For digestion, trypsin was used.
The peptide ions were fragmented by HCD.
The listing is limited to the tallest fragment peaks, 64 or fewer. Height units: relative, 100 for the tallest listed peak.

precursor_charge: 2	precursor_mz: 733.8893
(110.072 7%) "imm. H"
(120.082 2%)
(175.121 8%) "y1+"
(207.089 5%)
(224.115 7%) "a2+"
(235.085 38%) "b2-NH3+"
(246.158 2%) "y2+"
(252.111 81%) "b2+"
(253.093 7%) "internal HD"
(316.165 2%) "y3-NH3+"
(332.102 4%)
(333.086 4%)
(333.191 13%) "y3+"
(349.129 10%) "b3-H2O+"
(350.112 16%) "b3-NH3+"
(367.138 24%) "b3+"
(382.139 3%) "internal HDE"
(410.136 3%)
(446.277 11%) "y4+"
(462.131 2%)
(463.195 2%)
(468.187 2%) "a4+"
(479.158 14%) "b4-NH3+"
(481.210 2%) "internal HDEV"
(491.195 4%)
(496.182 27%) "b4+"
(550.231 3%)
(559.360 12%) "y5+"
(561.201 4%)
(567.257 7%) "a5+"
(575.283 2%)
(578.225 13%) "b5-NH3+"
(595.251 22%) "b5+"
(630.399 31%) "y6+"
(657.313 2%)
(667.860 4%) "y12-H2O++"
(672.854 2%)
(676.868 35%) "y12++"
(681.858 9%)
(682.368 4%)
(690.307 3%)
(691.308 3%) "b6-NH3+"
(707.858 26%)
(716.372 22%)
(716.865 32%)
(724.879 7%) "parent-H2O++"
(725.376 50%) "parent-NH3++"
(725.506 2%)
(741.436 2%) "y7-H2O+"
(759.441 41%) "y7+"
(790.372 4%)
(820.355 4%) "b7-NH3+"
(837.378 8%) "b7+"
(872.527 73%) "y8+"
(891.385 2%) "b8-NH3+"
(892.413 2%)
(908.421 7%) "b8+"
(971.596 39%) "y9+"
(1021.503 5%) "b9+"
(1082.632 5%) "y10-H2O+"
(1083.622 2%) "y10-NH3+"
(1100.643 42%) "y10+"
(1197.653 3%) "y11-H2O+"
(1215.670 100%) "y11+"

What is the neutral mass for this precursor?
1465.764 Da, where the mass equals 2 times (m/z − 1.00728).

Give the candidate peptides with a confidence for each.
1. NHDEVLEALLSAR: near certain